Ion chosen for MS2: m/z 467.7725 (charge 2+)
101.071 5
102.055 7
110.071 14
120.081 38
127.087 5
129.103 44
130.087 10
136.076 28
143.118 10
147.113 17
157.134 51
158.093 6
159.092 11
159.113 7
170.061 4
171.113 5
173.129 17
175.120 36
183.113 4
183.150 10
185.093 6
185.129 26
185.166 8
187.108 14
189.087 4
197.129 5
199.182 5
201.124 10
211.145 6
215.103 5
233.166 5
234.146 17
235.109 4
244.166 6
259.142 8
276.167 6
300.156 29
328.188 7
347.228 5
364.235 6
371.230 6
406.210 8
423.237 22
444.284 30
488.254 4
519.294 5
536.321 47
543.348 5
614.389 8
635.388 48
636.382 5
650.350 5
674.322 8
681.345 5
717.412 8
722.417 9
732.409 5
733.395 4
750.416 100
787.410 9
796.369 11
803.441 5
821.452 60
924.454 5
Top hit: LAN[Deamidated]VLFTR (0.99)
PTMs: deamidation on N3 | Bond coverage: 7 of 7 | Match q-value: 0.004
Fragment ions: 120.081 imm. F, 157.134 a2, 158.093 y1-NH3, 175.120 y1, 185.129 b2, 187.108 internal N[Deamidated]V-CO, 215.103 internal N[Deamidated]V, 259.142 y2-NH3, 276.167 y2, 300.156 b3, 328.188 internal N[Deamidated]VL, 406.210 y3-NH3, 423.237 y3, 519.294 y4-NH3, 536.321 y4, 635.388 y5, 732.409 y6-H2O, 733.395 y6-NH3, 750.416 y6, 803.441 y7-H2O, 821.452 y7

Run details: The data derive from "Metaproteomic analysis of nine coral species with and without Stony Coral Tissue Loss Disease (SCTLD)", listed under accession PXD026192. Sample details: organism: Pseudodiploria clivosa; material: coral nubbin (tissue with skeleton). Peptides were produced with trypsin as the protease. Instrument of acquisition: Orbitrap Fusion Lumos.